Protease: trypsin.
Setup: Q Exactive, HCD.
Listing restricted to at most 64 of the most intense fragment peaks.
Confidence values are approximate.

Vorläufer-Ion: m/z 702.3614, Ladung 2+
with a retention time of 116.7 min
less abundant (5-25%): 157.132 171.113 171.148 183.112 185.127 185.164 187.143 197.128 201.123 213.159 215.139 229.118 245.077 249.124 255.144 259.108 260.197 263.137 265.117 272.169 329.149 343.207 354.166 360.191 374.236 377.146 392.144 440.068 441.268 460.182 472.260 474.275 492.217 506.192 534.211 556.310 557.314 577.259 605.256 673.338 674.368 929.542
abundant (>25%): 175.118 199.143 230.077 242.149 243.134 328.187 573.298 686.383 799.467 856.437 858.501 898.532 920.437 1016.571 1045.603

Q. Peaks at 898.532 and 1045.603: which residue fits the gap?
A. A residue mass of 147.068, that of phenylalanine (F), matches the observed gap of 147.071.

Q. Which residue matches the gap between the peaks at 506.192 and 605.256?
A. Peak-to-peak difference 99.064; matches valine (V), residue mass 99.068.

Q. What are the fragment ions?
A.
ion	m/z
y1	175.12
y2	272.17
y3	343.21
y5	573.30
y6	686.38
y7	799.47
y8	898.53
y9	1045.60
b3	230.08
b5	506.19
b6	605.26
y2-NH3	255.14
a6	577.26
internal DEF	392.14

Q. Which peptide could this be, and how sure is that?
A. GGDEFVIITEAPR
Assignment confidence: 0.99